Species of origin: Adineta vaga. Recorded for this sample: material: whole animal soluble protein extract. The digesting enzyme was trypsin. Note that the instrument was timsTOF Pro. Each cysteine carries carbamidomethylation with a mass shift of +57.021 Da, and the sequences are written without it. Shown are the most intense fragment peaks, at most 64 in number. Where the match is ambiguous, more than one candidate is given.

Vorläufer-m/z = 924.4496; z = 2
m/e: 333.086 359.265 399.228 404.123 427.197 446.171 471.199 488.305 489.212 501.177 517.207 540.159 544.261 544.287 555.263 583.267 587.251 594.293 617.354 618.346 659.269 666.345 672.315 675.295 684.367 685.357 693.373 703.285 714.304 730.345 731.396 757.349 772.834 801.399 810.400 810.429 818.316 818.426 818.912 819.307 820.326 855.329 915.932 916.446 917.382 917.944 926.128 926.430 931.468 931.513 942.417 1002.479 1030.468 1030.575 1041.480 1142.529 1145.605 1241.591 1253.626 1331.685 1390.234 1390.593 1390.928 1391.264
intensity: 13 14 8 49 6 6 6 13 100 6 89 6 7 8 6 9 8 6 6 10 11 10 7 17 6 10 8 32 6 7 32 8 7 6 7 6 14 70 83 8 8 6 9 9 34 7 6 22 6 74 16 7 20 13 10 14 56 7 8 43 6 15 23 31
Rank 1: ACDGIWDVLSNEEVLK
Confidence: confident
PTMs: only the fixed ones
Error: +4.1 ppm
Bonds covered: 10 of 15
Measured neutral mass: 1846.885 Da
Fragment matches: 333.086 int CDG; 359.265 y3; 404.123 b4; 446.171 int CDGI; 488.305 y4; 489.212 a5; 517.207 b5; 617.354 y5; 666.345 y11²⁺; 675.295 a6; 703.285 b6; 731.396 y6; 801.399 y7-NH3; 818.316 b7; 818.426 y7; 915.932 prec-NH3²⁺; 917.382 b8; 931.513 y8; 1030.468 b9; 1030.575 y9; 1145.605 y10; 1331.685 y11